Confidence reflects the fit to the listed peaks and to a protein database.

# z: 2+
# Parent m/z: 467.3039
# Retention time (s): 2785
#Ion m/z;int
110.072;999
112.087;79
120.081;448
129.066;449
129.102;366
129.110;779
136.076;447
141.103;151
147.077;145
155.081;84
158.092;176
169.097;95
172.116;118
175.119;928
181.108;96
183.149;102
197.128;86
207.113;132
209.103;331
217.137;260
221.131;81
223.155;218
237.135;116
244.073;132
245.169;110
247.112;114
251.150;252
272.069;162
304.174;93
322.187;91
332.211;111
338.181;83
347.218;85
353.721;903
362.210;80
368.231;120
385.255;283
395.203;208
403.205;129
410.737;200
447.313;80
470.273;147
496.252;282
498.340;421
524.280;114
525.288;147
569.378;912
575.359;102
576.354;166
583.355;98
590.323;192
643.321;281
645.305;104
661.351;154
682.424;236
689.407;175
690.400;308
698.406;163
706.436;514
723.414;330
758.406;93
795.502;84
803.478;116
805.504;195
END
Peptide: KVHAIPLR
Conf.: 99%
Mods: none; Formula: C43H76N14O9; Calculated monoisotopic mass: 932.5920 Da; Precursor error: +1.4 ppm; Share of listed intensity explained: 39%; Cleavages seen: 6 of 7; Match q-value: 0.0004; Termini: one end was not made by the enzyme
Peaks accounted for:
* 175.12 = y1
* 385.26 = y3
* 498.34 = y4
* 569.38 = y5
* 706.44 = y6
* 353.72 = y6 2+
* 805.50 = y7
* 158.09 = y1-NH3
* 368.23 = y3-NH3
* 689.41 = y6-NH3
* 347.22 = b3-H2O
* 322.19 = int. HAI
* 110.07 = H immonium
* 112.09 = R-NH3 immonium

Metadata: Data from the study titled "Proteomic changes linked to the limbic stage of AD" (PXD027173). In terms of species, the sample is from Homo sapiens. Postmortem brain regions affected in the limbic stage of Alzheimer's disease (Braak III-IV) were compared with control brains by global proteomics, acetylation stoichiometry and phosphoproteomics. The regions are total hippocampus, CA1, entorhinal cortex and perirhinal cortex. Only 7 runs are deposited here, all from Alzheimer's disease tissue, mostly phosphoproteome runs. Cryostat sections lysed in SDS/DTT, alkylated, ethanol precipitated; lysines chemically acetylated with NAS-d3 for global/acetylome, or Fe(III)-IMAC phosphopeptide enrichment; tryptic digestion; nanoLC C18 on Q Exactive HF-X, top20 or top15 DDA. Sample conditions: material: brain tissue, entorhinal cortex; clinical group: Alzheimer's disease (Braak stage III-IV); extract: NAS-d3 chemical acetylation, unenriched peptides (global proteome and acetylome). Proteins were digested with trypsin. Fragmentation used: HCD.